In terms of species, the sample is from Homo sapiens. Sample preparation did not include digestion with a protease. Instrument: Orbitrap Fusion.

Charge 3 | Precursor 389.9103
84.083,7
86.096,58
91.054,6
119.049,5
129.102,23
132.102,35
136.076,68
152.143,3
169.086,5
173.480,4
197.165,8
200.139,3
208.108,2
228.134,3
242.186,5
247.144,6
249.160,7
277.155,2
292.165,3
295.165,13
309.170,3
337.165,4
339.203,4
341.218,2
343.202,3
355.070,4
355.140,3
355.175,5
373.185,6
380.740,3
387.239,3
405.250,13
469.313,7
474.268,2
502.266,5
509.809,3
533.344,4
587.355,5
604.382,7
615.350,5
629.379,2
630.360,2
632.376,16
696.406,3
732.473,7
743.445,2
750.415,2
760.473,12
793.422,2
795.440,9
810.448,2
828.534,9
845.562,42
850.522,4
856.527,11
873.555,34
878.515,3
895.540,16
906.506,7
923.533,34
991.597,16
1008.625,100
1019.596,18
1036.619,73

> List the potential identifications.
KLYKNLLYL, 99%

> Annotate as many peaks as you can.
132.102: y1, 295.165: y2, 242.186: b2, 405.250: b3, 533.344: b4, 760.473: b6, 380.740: b6++, 873.555: b7, 1036.619: b8, 277.155: y2-H2O, 387.239: b3-H2O, 629.379: b5-H2O, 630.360: b5-NH3, 743.445: b6-NH3, 856.527: b7-NH3, 1019.596: b8-NH3, 509.809: b8-H2O++, 732.473: a6, 845.562: a7, 1008.625: a8, 200.139: NL-CO internal, 228.134: NL internal, 292.165: YK internal, 341.218: NLL internal, 469.313: KNLL internal, 86.096: imm(L/I), 136.076: imm(Y)

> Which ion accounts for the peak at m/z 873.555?
The ion b7 gives the peak at m/z 873.555; it corresponds to the first 7 residues (KLYKNLL), charge 1+.

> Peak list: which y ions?
y1 and y2.

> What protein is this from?
Electron transfer flavoprotein regulatory factor 1 (ETFRF1, Q6IPR1), residues 13 to 21.